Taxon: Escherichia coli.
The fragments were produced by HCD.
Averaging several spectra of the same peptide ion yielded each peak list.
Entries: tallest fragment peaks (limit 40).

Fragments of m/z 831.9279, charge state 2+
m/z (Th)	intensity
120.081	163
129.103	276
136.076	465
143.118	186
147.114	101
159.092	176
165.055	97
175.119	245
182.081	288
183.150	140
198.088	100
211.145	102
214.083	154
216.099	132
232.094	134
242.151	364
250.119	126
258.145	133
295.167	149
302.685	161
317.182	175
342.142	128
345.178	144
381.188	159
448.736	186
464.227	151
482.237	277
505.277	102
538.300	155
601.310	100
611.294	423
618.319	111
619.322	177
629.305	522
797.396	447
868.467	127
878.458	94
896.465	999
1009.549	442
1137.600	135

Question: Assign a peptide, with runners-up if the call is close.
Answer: SGVHTFPAVLQSSGLY (confidence 99%)

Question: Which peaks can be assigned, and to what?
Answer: 120.08 [immonium F] | 136.08 [immonium Y] | 182.08 [y1] | 198.09 [QS-H2O internal] | 214.08 [SSG-H2O internal] | 216.10 [QS internal] | 232.09 [SSG internal] | 242.15 [LQ internal] | 258.15 [SGL internal] | 295.17 [y2] | 345.18 [SSGL internal] | 381.19 [b4] | 448.74 [b9 2+] | 464.23 [b5-H2O] | 482.24 [b5] | 505.28 [b10 2+] | 601.31 [a6] | 611.29 [b6-H2O] | 629.31 [b6] | 797.40 [b8] | 868.47 [a9] | 878.46 [b9-H2O] | 896.47 [b9] | 1009.55 [b10] | 1137.60 [b11]

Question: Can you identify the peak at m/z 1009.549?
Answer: m/z: 1009.549 | Ion: b10 | Description: the first 10 residues (SGVHTFPAVL), charge 1+

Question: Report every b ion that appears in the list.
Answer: b4, b5, b6, b8, b9, b10 and b11.

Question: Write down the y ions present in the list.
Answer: y1 and y2.